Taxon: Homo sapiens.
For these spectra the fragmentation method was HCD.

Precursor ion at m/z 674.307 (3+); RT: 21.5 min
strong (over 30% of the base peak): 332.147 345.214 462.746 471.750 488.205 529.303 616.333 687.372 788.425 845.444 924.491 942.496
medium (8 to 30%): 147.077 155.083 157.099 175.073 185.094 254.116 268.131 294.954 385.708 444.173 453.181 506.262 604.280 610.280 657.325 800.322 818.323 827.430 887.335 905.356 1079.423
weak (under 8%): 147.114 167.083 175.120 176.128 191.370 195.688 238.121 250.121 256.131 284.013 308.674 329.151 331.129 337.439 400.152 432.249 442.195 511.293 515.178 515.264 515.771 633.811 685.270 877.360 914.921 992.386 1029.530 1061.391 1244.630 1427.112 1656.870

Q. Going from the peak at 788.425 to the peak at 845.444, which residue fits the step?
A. Between the peaks lies a gap of 57.019, matching glycine (G), for which the residue mass is 57.021.

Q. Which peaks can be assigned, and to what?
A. 147.11 (y1 +K); 345.21 (y3 +PT); 432.25 (y4 +S); 529.30 (y5 +P); 616.33 (y6 +S); 308.67 (y6++); 687.37 (y7 +A); 788.43 (y8 +T); 845.44 (y9 +G); 942.50 (y10 +P); 471.75 (y10++); 1029.53 (y11 +S); 515.26 (y11++); 175.07 (b2 +SS); 877.36 (b10); 992.39 (b11 +D); 1079.42 (b12 +S); 511.29 (y5-H2O); 385.71 (y8-H2O++); 827.43 (y9-H2O); 924.49 (y10-H2O); 462.75 (y10-H2O++); 506.26 (y11-H2O++); 914.92 (y20-H2O++); 254.12 (b3-H2O); 442.20 (b5-H2O); 147.08 (a2); 155.08 (internal-PG); 157.10 (internal-SP-CO); 167.08 (internal-SP-H2O); 185.09 (internal-SP); 238.12 (internal-PGT-H2O); 256.13 (internal-PGT); 331.13 (internal-DGGT); 488.21 (internal-PSTSD)

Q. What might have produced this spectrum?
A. SSPSTSDGGTDSPGTASPSPTK
Conf.: confident
Other candidates: nothing close